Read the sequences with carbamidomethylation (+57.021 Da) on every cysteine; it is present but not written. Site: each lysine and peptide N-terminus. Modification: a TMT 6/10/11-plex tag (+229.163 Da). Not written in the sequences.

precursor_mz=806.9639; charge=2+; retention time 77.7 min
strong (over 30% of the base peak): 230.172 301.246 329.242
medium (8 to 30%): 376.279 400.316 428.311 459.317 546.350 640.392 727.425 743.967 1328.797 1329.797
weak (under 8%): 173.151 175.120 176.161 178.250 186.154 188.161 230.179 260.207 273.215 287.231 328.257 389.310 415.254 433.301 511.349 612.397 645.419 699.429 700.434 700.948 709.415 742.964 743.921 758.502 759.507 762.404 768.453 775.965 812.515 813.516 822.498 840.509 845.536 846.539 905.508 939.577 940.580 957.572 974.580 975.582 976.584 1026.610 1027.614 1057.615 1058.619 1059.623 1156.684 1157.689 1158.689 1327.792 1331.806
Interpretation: VVM[Oxidation]ESLVSM[Oxidation]K (0.99)
Modifications: oxidation on M3 and oxidation on M9
Formula: C64[13C]8H127N13[15N]2O21S2
Monoisotopic mass: 1611.8981 Da
Precursor mass error: +9.4 ppm
Share of listed intensity explained: 62%
Measured neutral mass: 1611.913 Da
Residues whose order the peaks leave open: M3-S5, V7-M9
Peak annotations:
- 376.279: y1
- 709.415: y4
- 822.498: y5
- 329.242: b1
- 428.311: b2
- 459.317: y2-CH4SO
- 546.350: y3-CH4SO
- 645.419: y4-CH4SO
- 758.502: y5-CH4SO
- 845.536: y6-CH4SO
- 974.580: y7-CH4SO
- 511.349: b3-CH4SO
- 640.392: b4-CH4SO
- 727.425: b5-CH4SO
- 840.509: b6-CH4SO
- 939.577: b7-CH4SO
- 1026.610: b8-CH4SO
- 301.246: a1
- 400.316: a2
- 230.172: whole tag
- 940.580: b7-CH4SO M+1
- 975.582: y7-CH4SO M+1

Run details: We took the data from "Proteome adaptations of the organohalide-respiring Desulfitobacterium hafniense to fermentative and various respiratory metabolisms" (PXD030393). Sample: Desulfitobacterium hafniense DCB-2. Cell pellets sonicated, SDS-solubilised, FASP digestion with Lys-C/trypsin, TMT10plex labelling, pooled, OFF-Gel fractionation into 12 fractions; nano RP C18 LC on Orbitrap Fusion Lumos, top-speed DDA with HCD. Proteolytic enzyme: trypsin. These are HCD spectra acquired on Orbitrap Fusion Lumos.